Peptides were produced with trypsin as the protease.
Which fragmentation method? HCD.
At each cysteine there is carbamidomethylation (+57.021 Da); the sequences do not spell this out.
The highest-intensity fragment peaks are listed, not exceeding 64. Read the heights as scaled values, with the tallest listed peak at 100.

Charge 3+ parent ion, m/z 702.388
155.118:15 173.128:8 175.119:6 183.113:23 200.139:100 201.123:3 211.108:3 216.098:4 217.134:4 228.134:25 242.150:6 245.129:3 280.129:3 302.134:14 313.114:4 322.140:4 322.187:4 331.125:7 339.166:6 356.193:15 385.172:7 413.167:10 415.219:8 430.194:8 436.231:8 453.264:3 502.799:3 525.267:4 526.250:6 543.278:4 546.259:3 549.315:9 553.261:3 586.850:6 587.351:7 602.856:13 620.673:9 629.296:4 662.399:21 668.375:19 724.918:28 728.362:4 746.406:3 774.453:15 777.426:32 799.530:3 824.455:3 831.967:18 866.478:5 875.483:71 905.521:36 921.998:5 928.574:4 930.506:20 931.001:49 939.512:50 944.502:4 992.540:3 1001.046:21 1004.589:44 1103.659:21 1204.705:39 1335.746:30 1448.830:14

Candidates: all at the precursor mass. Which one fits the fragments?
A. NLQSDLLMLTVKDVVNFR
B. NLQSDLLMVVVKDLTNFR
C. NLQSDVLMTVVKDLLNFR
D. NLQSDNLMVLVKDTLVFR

Which one? C, NLQSDVLMTVVKDLLNFR. Counting the matched b and y ions gives 9 for A, 10 for B, 23 for C and 8 for D.

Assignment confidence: 0.99
Fragment matches: a2 200.139; y15++ 875.483; y16++ 939.512; y16-NH3++ 931.001; y8 1004.589; y10 1204.705; y7 905.521; y6 777.426; y11 1335.746; y12++ 724.918; b2 228.134; internal TV-H2O 183.113; y9 1103.659; y5 662.399; y16-H2O++ 930.506; y11++ 668.375; y14++ 831.967; y13++ 774.453; b3 356.193; y12 1448.830; internal SDV 302.134; y10++ 602.856; y4 549.315; internal TV-CO 173.128; y3 436.231; internal SDVL 415.219; internal QSDV 430.194; internal QSD 331.125; b3-NH3 339.166; internal LQ 242.150; y1 175.119; y15-H2O++ 866.478; internal QS 216.098; internal QSD-H2O 313.114; y2 322.187; b2-NH3 211.108; internal TV 201.123; y8++ 502.799; y7++ 453.264